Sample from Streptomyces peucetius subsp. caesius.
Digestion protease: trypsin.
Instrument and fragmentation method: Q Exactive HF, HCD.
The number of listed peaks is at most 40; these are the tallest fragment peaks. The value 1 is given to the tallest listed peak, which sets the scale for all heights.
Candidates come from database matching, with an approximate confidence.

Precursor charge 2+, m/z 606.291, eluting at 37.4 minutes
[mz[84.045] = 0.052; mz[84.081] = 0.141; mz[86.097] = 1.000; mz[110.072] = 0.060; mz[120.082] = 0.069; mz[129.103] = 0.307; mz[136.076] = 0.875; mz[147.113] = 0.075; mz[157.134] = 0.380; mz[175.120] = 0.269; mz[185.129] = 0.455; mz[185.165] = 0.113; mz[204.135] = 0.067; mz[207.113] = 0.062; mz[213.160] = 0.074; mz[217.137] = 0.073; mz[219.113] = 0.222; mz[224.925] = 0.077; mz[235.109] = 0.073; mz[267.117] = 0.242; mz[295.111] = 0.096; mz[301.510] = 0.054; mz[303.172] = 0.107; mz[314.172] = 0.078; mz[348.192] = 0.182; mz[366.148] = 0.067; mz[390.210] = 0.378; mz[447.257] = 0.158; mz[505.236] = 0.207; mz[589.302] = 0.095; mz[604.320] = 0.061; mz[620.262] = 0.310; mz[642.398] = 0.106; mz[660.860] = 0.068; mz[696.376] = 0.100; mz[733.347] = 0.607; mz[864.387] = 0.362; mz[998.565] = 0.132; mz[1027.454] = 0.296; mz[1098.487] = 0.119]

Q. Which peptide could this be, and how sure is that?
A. IAYMLDDSGAR
Chance of being right: 99%
Lower-ranked matches: none close

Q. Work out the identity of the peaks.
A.
86.097 → immonium L/I
136.076 → immonium Y
157.134 → a2
175.120 → y1
185.129 → b2
207.113 → internal-AY-CO
235.109 → internal-AY
267.117 → internal-YM-CO
295.111 → internal-YM
348.192 → b3
366.148 → internal-AYM
390.210 → y4
505.236 → y5
620.262 → y6
733.347 → y7
864.387 → y8
1027.454 → y9
1098.487 → y10

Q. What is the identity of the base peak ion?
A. m/z 86.097 is immonium L/I: the immonium ion of leucine or isoleucine.